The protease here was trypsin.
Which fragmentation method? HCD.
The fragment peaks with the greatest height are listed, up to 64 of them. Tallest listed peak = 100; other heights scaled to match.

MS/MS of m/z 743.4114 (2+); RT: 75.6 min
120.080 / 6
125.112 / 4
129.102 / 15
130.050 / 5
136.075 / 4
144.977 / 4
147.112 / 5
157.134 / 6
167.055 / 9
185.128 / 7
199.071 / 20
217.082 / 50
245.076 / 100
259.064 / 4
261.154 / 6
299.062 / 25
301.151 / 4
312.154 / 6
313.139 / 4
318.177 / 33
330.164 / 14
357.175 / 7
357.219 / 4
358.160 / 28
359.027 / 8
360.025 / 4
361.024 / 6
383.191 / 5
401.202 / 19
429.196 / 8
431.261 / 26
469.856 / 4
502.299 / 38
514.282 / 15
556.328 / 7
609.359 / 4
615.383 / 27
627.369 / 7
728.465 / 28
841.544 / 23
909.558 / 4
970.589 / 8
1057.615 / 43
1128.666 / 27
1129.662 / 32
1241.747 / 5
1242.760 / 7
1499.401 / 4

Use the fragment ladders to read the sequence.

Precursor m/z 743.4114 at 2+ works out to 1484.808 Da neutral mass.

y ladder, read from the C-terminal end, beginning with water plus a proton (19.018):
y1 147.112: +128.094 = K
y2 261.154: +114.042 = N
y3 318.177: +57.023 = G
y4 431.261: +113.084 = L/I
y5 502.299: +71.038 = A
y6 615.383: +113.084 = L/I
y7 728.465: +113.082 = L/I
y8 841.544: +113.079 = L/I
y9 970.589: +129.045 = E
y10 1057.615: +87.026 = S
y11 1128.666: +71.051 = A
y12 1241.747: +113.081 = L/I
How far from the last y ion to MH+? 244.07 = maybe D + E, or M(+15.99) + P; order not shown

b ions in order from the N-terminus, measured from a proton (1.007):
b2 245.076: +244.069 = maybe D + E, or M(+15.99) + P; order not shown
b3 358.160: +113.084 = L/I
b4 429.196: +71.036 = A

What the steps support is [gap 244.069]LASELLLALGNK; they leave the rest open. I and L are not distinguished.

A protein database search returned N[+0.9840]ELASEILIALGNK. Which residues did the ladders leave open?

244.069: N[+0.9840]E, 244.070 by calculation
The peptide's calculated mass is 1484.809 Da.

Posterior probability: 95%
Fragment matches: 129.102 y1-H2O | 147.112 y1 | 157.134 int(LA-CO) | 185.128 int(LA) | 217.082 a2 | 245.076 b2 | 261.154 y2 | 301.151 y3-NH3 | 318.177 y3 | 330.164 a3 | 358.160 b3 | 401.202 a4 | 429.196 b4 | 431.261 y4 | 502.299 y5 | 556.328 y11-NH3++ | 615.383 y6 | 728.465 y7 | 841.544 y8 | 970.589 y9 | 1057.615 y10 | 1128.666 y11 | 1129.662 y11 13C | 1241.747 y12 | 1242.760 y12 13C